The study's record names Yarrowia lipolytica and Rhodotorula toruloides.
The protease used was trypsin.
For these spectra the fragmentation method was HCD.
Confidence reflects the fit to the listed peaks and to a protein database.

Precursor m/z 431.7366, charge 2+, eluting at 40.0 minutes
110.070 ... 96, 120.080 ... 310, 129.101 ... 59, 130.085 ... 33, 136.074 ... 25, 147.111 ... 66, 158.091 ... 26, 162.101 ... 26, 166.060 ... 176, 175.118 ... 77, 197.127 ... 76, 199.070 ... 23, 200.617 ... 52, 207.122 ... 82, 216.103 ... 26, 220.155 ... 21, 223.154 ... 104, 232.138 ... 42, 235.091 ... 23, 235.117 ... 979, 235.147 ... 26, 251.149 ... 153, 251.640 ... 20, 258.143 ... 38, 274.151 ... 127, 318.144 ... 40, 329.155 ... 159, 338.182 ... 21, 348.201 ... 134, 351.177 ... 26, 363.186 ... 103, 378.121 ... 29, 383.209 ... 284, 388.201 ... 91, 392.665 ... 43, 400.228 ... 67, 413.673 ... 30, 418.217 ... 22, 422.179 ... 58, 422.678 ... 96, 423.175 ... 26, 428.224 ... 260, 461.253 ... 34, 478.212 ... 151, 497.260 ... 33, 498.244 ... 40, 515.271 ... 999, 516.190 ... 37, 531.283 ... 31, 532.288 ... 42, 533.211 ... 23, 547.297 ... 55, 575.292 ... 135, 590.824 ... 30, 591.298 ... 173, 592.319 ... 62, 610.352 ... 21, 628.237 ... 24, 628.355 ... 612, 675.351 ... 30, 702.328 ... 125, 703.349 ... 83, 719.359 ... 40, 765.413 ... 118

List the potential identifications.
PHLPWGR (very high, 99%)

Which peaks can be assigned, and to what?
110.070: imm. H; 158.091: y1-NH3; 175.118: y1; 207.122: a2; 223.154: internal-HL-CO; 232.138: y2; 235.117: b2; 251.149: internal-HL; 258.143: y4++; 348.201: b3; 383.209: y6++; 418.217: y3; 497.260: y4-H2O; 498.244: y4-NH3; 515.271: y4; 628.355: y5; 765.413: y6

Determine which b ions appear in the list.
b2 and b3.

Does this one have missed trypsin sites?
None.

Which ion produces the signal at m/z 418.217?
You are looking at y3 at m/z 418.217, which corresponds to the last 3 residues (WGR), charge 1+.

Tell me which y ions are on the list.
y1, y2, y3, y4, y5 and y6.